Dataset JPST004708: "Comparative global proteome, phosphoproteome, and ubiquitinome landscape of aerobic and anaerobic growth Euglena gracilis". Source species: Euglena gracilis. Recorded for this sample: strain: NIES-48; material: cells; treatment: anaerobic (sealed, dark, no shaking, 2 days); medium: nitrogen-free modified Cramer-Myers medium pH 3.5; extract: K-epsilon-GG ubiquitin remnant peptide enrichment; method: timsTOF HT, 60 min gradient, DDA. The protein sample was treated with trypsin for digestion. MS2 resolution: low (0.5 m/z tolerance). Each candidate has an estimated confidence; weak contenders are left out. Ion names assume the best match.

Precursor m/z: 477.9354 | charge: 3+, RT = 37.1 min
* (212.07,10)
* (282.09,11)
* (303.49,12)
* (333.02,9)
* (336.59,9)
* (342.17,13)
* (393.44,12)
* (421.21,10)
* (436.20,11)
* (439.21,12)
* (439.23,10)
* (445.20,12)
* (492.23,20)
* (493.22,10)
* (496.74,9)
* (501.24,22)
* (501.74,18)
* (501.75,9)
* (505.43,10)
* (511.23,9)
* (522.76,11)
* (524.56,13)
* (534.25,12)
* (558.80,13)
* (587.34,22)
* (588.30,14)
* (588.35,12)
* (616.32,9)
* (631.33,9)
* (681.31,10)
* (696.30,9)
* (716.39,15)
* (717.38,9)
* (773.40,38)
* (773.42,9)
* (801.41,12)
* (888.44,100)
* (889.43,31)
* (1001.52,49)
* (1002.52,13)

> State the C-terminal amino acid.
It is arginine (R).

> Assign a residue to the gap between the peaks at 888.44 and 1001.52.
The gap amounts to 113.08; the matching residue is leucine or isoleucine (L/I) at residue mass 113.08.

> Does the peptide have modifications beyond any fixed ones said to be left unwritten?
Yes, this peptide carries a diglycine remnant of ubiquitin on K10.

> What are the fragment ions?
587.34 -> y4; 773.40 -> y6 +GE; 888.44 -> y7 +D; 445.20 -> y7++; 1001.52 -> y8 +I; 501.24 -> y8++; 631.33 -> y10++ +FI; 716.39 -> y5 or b7; 889.43 -> y7 isotope; 1002.52 -> y8 isotope

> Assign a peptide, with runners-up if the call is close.
GLFIIDGEGK[GG]LR
Confidence: 99%

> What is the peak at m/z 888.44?
The annotation at m/z 888.44 is y7, which stands for the last 7 residues (DGEGKLR), charge 1+.

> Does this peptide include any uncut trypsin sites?
No, none.

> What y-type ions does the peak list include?
y4, y6, y7, y8 and y10.

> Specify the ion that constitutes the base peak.
The m/z 888.44 peak is y7, meaning the last 7 residues (DGEGKLR), charge 1+.